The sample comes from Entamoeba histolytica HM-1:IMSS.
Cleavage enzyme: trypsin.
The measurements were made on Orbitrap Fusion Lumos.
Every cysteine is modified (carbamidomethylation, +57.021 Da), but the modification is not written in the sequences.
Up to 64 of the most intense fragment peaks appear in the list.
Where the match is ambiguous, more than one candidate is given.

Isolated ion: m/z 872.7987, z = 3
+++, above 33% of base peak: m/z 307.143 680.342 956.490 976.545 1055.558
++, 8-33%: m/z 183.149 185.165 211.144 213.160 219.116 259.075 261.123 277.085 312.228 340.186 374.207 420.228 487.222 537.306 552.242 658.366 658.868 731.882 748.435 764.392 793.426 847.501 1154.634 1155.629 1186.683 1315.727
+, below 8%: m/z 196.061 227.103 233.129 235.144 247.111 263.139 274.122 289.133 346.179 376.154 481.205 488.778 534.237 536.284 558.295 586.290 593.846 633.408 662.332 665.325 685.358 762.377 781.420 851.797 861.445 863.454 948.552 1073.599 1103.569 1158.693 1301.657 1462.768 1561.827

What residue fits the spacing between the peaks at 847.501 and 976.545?
Subtraction gives 129.044, which matches the residue mass of glutamate (E) (129.043).

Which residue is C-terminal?
Lysine, written K.

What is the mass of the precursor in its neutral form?
The expression (m/z − 1.00728) × 3 evaluates to 2615.374 Da.

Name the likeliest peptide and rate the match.
LVVIAHDVEPLEM[+15.9949]VVYLPYLCK
Match confidence: 99%

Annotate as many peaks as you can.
{"y2": 307.143, "y3": 420.228, "y5": 680.342, "y6": 793.426, "y7": 956.490, "y8": 1055.558, "y9": 1154.634, "y10": 1301.657, "b2": 213.160, "b3": 312.228, "b6": 633.408, "b7": 748.435, "b8": 847.501, "b9": 976.545, "b9^2+": 488.778, "b10": 1073.599, "b10^2+": 537.306, "b11": 1186.683, "b11^2+": 593.846, "b12": 1315.727, "b12^2+": 658.366, "b13": 1462.768, "b13^2+": 731.882, "b14": 1561.827, "b14^2+": 781.420, "b20^2+": 1155.629, "y2-H2O": 289.133, "a2": 185.165, "a9": 948.552, "a11": 1158.693, "internal PL-CO": 183.149, "internal PL": 211.144, "internal M[+15.9949]V-CO": 219.116, "internal EP": 227.103, "internal PY-CO": 233.129, "internal VY-CO": 235.144, "internal M[+15.9949]V": 247.111, "internal EM[+15.9949]-H2O": 259.075, "internal PY": 261.123, "internal VY": 263.139, "internal LC": 274.122, "internal EM[+15.9949]": 277.085, "internal EPL": 340.186, "internal M[+15.9949]VV": 346.179, "internal YLP": 374.207, "internal EM[+15.9949]V": 376.154, "internal HDVE": 481.205, "internal PLEM[+15.9949]": 487.222, "internal PYLC": 534.237, "internal PLEM[+15.9949]V": 586.290, "internal PLEM[+15.9949]VV": 685.358, "b12^2+ M+1": 658.868}

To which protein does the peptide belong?
60S ribosomal protein L7a (EHI_029530, B1N3R9), residues 147 to 168 (other genes whose proteins hold it: 1).

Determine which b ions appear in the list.
b2, b3, b6, b7, b8, b9, b10, b11, b12, b13, b14 and b20.

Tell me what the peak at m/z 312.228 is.
Peak m/z 312.228 -> b3: the first 3 residues (LVV), charge 1+.